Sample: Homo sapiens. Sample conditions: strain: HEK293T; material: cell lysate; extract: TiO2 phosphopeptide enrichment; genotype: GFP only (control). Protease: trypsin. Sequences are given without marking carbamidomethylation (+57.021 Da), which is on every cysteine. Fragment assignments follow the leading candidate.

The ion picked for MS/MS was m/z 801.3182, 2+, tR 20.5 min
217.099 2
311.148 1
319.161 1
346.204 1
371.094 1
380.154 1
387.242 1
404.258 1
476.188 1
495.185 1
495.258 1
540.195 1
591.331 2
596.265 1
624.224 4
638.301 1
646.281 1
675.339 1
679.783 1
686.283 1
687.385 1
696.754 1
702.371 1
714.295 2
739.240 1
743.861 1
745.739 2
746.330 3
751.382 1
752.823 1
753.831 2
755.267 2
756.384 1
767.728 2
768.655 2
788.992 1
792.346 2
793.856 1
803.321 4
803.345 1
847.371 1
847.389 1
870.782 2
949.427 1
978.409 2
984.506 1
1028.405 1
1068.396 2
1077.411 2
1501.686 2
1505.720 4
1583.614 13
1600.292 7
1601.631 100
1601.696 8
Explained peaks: precursor at 1601.631; b5 at 624.224; y8 at 978.409
Interpretation: DYTDESEHATYDR - 60%
Precursor neutral mass: 1600.622 Da